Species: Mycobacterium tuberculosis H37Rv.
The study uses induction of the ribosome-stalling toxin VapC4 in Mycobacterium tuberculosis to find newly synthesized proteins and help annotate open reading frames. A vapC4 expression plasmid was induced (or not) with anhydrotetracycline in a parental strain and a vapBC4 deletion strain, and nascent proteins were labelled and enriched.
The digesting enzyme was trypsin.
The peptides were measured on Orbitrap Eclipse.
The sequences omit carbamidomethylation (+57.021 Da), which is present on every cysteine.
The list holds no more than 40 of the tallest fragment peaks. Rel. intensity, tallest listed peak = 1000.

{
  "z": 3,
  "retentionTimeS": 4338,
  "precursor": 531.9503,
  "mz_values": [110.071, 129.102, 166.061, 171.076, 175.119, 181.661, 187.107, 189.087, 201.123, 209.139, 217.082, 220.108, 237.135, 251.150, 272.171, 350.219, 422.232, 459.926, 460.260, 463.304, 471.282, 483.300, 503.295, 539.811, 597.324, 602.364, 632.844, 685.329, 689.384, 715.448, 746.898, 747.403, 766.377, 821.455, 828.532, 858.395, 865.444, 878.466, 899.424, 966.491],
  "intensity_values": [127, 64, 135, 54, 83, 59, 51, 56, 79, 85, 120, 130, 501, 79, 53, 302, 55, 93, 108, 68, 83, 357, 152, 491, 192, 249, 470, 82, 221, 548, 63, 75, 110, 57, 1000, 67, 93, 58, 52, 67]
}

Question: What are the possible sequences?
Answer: TDIADHALESLRPR (confident, 99%)

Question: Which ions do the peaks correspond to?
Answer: 175.119 -> y1 +R | 272.171 -> y2 +P | 471.282 -> y8 2+ | 539.811 -> y9 2+ +H | 597.324 -> y10 2+ +D | 632.844 -> y11 2+ +A | 422.232 -> y11 3+ | 689.384 -> y12 2+ +I | 459.926 -> y12 3+ | 746.898 -> y13 2+ +D | 217.082 -> b2 +TD | 189.087 -> a2 | 110.071 -> Imm-H | 460.260 -> y12 3+ iso1 | 747.403 -> y13 2+ iso1
Probable co-eluting peptide: VHLLVSALGR (2+, m/z 532.83): 237.135 -> b2 | 350.219 -> b3 | 463.304 -> b4 | 503.295 -> y5 | 602.364 -> y6 | 715.448 -> y7 | 828.532 -> y8